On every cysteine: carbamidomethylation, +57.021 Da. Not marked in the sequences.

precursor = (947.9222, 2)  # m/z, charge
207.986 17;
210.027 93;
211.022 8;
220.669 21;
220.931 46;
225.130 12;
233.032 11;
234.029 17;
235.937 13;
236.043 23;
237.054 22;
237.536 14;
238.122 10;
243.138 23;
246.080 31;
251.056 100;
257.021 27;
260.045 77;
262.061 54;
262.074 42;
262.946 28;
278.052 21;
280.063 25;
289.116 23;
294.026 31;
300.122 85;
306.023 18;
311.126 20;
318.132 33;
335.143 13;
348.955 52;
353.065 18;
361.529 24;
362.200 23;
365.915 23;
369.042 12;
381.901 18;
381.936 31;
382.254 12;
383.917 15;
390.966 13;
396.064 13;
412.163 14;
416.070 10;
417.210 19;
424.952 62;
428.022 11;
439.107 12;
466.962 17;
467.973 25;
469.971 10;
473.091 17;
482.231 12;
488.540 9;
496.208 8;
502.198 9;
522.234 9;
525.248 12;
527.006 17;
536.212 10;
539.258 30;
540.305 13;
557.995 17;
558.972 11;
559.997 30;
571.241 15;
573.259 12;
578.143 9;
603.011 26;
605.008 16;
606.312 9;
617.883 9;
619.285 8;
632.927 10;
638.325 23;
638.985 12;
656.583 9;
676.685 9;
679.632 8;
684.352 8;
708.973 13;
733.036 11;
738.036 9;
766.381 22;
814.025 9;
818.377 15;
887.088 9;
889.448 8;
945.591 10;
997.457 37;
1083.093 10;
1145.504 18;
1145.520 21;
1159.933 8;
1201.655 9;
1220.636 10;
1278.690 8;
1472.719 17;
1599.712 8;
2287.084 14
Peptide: TSEVNGYFACQVGYGSR
Est. probability: 90%
Calculated monoisotopic mass: 1893.8316 Da
Precursor mass error: -0.9 ppm
Bond coverage: 6 of 16
Stretches of unproven order: T1-E3, V4-F8, A9-C10, Y14-R17
Assignments: 300.122 (b_3-H2O), 318.132 (b_3), 482.231 (y_4), 522.234 (y_5-NH3), 539.258 (y_5), 571.241 (b_6-NH3), 638.325 (y_6), 766.381 (y_7), 997.457 (y_9)

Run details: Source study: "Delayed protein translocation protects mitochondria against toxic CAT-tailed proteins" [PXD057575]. The sample under study is from Saccharomyces cerevisiae. Experimental condition: material: cells; treatment: GFP-Trap pull-down of NS-mtGFP; medium: SLac-Ura with 0.5% galactose; time: 20 h growth; extract: on-bead tryptic digest. Digestion enzyme: trypsin. These spectra were measured on impact II. Note that fragments of known charge are reported as if singly charged.